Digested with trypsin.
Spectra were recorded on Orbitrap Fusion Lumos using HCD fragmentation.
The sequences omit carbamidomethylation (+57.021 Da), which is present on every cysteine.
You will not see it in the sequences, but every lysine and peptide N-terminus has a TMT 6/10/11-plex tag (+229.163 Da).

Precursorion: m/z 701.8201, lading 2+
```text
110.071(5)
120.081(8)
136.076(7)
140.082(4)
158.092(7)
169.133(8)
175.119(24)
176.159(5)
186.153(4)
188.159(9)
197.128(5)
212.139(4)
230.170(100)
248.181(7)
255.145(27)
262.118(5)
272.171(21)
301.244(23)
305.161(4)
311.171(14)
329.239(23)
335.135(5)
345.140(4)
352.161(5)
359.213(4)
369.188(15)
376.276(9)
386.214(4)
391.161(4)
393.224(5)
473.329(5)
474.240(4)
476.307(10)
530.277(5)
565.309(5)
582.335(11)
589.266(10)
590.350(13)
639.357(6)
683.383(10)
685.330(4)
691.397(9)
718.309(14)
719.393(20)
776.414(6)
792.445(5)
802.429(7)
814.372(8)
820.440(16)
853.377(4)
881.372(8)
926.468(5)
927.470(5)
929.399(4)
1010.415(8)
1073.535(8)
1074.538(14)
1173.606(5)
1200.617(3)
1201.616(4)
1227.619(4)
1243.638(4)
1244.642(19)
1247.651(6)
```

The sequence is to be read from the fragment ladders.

Precursor record: m/z 701.8201 | charge 2+ | neutral mass 1401.626 Da.

From a start of water plus a proton (19.018), the y ions read from the C-terminal end:
y1 175.119: +156.101 = R
y3 393.224: +218.105 = a gap that may be A + F (this step gives no order)
y5 685.330: +292.106 = a gap that may be E + Y (this step gives no order)
y6 814.372: +129.042 = E
y7 929.399: +115.027 = D
End of the y ladder to MH+: 473.23 = a gap that may be D + E, or M(+15.99) + P, after taking off the terminal +229.16 (this step gives no order)

With a proton (1.007) as the starting point, the b ladder from the N-terminus reads:
b1 359.213: +358.206 = E with the terminal +229.16
b2 474.240: +115.027 = D
b3 589.266: +115.026 = D
b4 718.309: +129.043 = E
b5 881.372: +163.063 = Y
b6 1010.415: +129.043 = E
The gap from the last b ion to the whole peptide (MH+, less water) is 374.21, which corresponds to an unread stretch

Reading, N- to C-terminus: EDDEYE<gap 218.105>R (unresolved stretches are given as masses).

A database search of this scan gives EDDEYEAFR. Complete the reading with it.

AF weighs 218.106, for the gap of 218.105.
Peptide mass: 1401.625 Da (calculated).

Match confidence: 99%
Peak assignments: 230.170 = cleaved tag | 175.119 = y1 | 718.309 = b4 | 589.266 = b3 | 120.081 = F immonium | 881.372 = b5 | 814.372 = y6 | 1010.415 = b6 | 158.092 = y1-NH3 | 136.076 = Y immonium | 393.224 = y3 | 929.399 = y7 | 474.240 = b2 | 853.377 = a5 | 685.330 = y5 | 305.161 = y2-NH3 | 359.213 = b1